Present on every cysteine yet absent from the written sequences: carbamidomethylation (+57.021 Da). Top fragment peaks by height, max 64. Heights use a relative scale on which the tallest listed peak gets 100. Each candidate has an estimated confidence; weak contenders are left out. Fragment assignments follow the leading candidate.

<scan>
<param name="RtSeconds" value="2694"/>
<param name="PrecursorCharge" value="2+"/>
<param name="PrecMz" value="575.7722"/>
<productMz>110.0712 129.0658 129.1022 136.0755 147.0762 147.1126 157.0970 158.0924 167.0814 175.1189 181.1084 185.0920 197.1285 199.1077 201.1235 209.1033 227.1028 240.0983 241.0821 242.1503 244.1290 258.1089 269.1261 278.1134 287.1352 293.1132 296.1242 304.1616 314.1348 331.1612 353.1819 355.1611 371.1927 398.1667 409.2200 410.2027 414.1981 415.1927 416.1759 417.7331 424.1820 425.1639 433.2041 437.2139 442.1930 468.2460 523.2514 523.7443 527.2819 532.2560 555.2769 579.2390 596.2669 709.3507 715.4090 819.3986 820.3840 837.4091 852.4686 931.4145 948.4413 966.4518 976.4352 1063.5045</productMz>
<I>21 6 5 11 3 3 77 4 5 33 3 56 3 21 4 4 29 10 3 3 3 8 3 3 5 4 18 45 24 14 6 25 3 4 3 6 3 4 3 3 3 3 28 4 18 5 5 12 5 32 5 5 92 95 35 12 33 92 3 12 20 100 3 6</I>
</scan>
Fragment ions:
175.12,y1
304.16,y2
433.20,y3
596.27,y4
709.35,y5
837.41,y6
966.45,y7
1063.50,y8
532.26,y8²⁺
185.09,b2
314.13,b3
442.19,b4
555.28,b5
158.09,y1-NH3
287.14,y2-NH3
415.19,y3-H2O
416.18,y3-NH3
579.24,y4-NH3
819.40,y6-H2O
820.38,y6-NH3
410.20,y6-H2O²⁺
948.44,y7-H2O
523.25,y8-H2O²⁺
523.74,y8-NH3²⁺
167.08,b2-H2O
296.12,b3-H2O
424.18,b4-H2O
425.16,b4-NH3
157.10,a2
414.20,a4
527.28,a5
199.11,internal-PE-CO
227.10,internal-PE
240.10,internal-EQ-H2O
242.15,internal-QL
258.11,internal-EQ
293.11,internal-YE
353.18,internal-EQL-H2O
355.16,internal-PEQ
371.19,internal-EQL
468.25,internal-PEQL
136.08,imm Y
Top hit: SPEQLYEER (almost certain)
Modified residues: none
Formula: C49H75N13O19
Calculated mass: 1149.5302 Da
Precursor mass error: -0.3 ppm
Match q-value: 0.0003

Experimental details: The proteins were cleaved with trypsin. The peptide ions were fragmented by HCD; the mass spectrometer was Orbitrap Exploris 480.